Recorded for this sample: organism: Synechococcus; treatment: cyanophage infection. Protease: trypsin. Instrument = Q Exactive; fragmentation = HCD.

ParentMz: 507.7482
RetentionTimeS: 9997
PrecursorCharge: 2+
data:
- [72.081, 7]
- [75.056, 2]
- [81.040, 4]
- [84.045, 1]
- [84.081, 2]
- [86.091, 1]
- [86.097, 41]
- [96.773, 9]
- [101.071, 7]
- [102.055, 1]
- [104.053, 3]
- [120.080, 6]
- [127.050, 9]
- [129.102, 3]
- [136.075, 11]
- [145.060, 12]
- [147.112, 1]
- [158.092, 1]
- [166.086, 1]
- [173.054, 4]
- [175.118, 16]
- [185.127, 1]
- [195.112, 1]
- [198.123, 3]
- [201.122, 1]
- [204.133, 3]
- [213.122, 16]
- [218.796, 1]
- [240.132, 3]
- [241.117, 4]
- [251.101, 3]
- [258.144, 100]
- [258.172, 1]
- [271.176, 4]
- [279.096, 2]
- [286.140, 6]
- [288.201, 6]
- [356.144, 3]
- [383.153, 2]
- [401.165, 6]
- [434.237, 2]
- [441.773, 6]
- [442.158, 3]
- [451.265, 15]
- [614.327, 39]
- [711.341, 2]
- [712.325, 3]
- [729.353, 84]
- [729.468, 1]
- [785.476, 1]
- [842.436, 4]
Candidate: [+57.0215]-DLDYYLR, 0.70; else D[+57.0215]LDYYLR, 0.20
Too few site-determining ions to place the modification firmly.
Matched peaks for the first candidate:
mz,ion
258.144,a2
729.353,y5
86.097,imm. L/I
614.327,y4
175.118,y1
451.265,y3
145.060,a1
136.075,imm. Y
286.140,b2
288.201,y2
401.165,b3
271.176,y2-NH3
173.054,b1
842.436,y6
442.158,internal-DYY
251.101,internal-DY-CO
712.325,y5-NH3
434.237,y3-NH3
383.153,b3-H2O
279.096,internal-DY
711.341,y5-H2O
158.092,y1-NH3